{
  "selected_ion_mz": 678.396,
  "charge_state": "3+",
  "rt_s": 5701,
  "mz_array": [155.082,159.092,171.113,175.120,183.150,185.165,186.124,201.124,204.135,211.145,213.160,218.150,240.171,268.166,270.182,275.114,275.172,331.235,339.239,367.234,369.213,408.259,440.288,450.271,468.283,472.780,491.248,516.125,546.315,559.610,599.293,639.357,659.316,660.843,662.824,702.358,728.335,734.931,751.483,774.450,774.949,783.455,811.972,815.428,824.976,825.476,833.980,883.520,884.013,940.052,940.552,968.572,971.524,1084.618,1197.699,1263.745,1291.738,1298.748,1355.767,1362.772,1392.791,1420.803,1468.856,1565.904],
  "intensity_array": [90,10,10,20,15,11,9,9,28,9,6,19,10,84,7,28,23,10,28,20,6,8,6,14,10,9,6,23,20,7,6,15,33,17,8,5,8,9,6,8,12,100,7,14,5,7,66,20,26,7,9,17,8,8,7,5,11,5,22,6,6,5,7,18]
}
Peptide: PGLVTPLGTLLRPLNSEAGK (firm, 99%)
PTMs: none; Formula: C91H157N25O27; Theoretical neutral mass: 2032.1681 Da; Bonds covered: 15 of 19; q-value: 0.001; Stretches of unproven order: P13-N15, S16-E17, G19-K20
Assigned peaks:
783.455	y15(2+)
155.082	b2
268.166	b3
833.980	y16(2+)
204.135	y2
339.239	a4
275.172	y3
1355.767	y13
883.520	y17(2+)
367.234	b4
1565.904	y15
968.572	y19(2+)
183.150	internal PL-CO
450.271	b5-H2O
815.428	y8
774.949	y15-NH3(2+)
185.165	internal LV-CO
171.113	internal GL
240.171	a3
468.283	b5
940.552	y18(2+)+i
201.124	internal VT
734.931	y14(2+)
186.124	y2-H2O
211.145	internal PL
971.524	y9
1084.618	y10
774.450	y15-H2O(2+)
270.182	internal GLV
1468.856	y14
825.476	y16-H2O(2+)+i
940.052	y18(2+)
1197.699	y11
369.213	internal TPLG
213.160	internal LV
491.248	y5
440.288	a5
824.976	y16-H2O(2+)
1298.748	y12

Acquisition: Sample origin: Chlamydomonas reinhardtii. Proteins were subjected to digestion with trypsin. What were the spectra measured on? Orbitrap Exploris 480.